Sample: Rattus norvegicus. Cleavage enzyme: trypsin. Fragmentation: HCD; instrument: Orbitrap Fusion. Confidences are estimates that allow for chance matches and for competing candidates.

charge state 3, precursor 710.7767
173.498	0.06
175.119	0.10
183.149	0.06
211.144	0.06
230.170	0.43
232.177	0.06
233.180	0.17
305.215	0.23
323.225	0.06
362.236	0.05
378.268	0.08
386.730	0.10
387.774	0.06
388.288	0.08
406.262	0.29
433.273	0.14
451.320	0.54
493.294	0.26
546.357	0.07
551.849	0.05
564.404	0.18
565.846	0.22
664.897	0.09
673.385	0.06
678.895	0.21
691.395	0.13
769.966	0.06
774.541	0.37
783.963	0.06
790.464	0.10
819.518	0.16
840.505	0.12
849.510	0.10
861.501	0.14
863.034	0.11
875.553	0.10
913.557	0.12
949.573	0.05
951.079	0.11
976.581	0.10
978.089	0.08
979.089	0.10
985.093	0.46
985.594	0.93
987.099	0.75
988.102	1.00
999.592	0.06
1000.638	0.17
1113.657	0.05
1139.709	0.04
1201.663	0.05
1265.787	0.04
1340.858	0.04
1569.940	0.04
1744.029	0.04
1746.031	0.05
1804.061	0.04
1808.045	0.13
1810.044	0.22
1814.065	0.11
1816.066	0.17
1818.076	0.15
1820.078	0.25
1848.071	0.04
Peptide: [+304.2071]-TSPTVALRPEPLLK[+304.2071] (very high)
PTMs: a TMTpro tag on the N-terminus and a TMTpro tag on K14 | Chemical formula: C85[13C]14H170N20[15N]4O26 | Calculated monoisotopic mass: 2129.3069 Da | Error: +0.6 ppm | Matched intensity: 34% | Cleavages seen: 9 of 13 | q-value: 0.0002 | Source protein: Disks large-associated protein 2 (Dlgap2, P97837) | Residues the ladder does not order: P3-T4, L7-R8, P9-E10, P11-L12
Matched peaks: y(1) at 451.320 | y(2) at 564.404 | y(4) at 774.541 | y(4)^2+ at 387.774 | y(6) at 1000.638 | y(9) at 1340.858 | y(12)^2+ at 819.518 | y(13)^2+ at 863.034 | b(1) at 406.262 | b(2) at 493.294 | b(4) at 691.395 | b(5) at 790.464 | b(6) at 861.501 | b(8)^2+ at 565.846 | b(10)^2+ at 678.895 | b(12)^2+ at 783.963 | b(13)^2+ at 840.505 | y(7)-NH3 at 1139.709 | b(4)-H2O at 673.385 | b(8)-NH3 at 1113.657 | a(1) at 378.268 | whole tag at 305.215